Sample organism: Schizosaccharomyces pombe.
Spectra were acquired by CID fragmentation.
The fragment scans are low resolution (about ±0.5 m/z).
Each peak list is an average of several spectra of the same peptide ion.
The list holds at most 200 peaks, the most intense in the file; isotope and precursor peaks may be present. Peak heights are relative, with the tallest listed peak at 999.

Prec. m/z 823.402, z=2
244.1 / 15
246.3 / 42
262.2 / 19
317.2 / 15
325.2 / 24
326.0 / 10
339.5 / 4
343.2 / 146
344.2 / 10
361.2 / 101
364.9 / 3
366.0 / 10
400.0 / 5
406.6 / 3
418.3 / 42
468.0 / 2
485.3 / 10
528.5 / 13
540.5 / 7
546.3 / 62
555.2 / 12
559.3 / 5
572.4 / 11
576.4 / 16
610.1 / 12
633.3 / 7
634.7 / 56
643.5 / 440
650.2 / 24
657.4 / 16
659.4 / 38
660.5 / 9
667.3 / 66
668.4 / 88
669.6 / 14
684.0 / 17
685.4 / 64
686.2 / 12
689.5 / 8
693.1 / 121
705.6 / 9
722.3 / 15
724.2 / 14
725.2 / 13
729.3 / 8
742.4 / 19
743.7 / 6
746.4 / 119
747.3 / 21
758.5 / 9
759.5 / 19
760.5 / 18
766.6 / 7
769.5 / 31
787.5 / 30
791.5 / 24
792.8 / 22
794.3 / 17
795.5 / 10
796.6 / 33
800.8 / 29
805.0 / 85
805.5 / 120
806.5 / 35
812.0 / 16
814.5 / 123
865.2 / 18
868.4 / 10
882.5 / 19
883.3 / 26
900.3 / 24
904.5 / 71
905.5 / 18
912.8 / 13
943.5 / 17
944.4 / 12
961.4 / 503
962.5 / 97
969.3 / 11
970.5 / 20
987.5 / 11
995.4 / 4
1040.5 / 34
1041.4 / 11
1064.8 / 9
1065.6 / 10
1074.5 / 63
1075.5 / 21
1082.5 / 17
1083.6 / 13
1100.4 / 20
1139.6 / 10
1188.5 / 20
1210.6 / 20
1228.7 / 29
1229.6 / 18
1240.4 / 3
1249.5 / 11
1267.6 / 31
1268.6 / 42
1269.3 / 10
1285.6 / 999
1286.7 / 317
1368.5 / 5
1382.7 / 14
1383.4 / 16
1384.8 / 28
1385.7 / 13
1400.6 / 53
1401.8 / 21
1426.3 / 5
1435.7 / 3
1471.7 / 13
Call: C[+57.0215]TVPNIGSASLQGDAR
Certainty: 0.99
Modified residues: carbamidomethylation on C1
Elemental formula: C66H112N22O25S
Bonds covered: 10 of 15
Protein: Pentafunctional AROM polypeptide (aro1, Q9P7R0)
Stretches of unproven order: C1-T2, P4-N5, S8-A9, G13-D14, A15-R16
Interpreted peaks: y13 or b13 (1285.6), y10 (961.4), y13²⁺ (643.5), b3-H2O or y3-H2O (343.2), prec-H2O²⁺ (814.5), y14²⁺ (693.1), y7 (746.4), b3 or y3 (361.2), y10+i (962.5), b6-NH3 (668.4), y9 (904.5), b6-H2O (667.3), b6 (685.4), y11 (1074.5), y5 (546.3), b14 (1400.6), y2 (246.3), y4 (418.3), y6 (659.4), b12 (1228.7), y14 (1384.8), b9-NH3 (883.3), y11+i (1075.5), y7+i (747.3), b12+i (1229.6), y9+i (905.5), b6-NH3+i (669.6), y14+i (1385.7), y6+i (660.5)